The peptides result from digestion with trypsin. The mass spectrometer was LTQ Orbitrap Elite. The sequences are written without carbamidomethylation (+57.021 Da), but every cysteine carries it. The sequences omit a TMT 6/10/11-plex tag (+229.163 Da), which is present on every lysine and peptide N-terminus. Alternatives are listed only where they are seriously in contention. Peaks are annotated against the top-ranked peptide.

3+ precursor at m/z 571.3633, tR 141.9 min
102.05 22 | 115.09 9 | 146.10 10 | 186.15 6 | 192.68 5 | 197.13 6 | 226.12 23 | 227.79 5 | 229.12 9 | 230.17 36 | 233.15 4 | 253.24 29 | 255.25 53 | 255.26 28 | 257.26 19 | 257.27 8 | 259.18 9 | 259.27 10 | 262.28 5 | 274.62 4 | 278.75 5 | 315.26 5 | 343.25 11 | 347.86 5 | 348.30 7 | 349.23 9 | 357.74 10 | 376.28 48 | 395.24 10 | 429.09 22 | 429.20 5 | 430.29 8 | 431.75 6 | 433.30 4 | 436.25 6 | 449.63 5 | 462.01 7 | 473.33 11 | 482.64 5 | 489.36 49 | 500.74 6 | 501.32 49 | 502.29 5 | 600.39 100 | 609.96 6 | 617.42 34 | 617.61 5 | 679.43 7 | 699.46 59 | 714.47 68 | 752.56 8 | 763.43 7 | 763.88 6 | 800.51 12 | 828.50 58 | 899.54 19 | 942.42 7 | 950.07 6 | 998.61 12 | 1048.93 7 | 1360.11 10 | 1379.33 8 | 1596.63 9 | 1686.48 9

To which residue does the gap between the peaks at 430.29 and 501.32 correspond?
A residue mass of 71.04, that of alanine (A), matches the observed gap of 71.03.

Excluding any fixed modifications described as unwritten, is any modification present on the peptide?
None to report.

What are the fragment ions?
376.28 y1 +K | 489.36 y2 +L | 617.42 y3 +Q | 714.47 y4 +P | 357.74 y4++ | 343.25 b1 +I | 430.29 b2 +S | 501.32 b3 +A | 600.39 b4 +V | 699.46 b5 +V | 828.50 b6 +E | 899.54 b7 +A | 998.61 b8 +V | 349.23 y4-NH3++ | 315.26 a1 | 473.33 a3 | 800.51 a6 | 197.13 internal VP | 226.12 internal PQ | 229.12 internal VE | 102.05 E immonium | 230.17 intact tag

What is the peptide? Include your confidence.
ISAVVEAVPQLK, high

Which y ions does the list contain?
y1, y2, y3 and y4.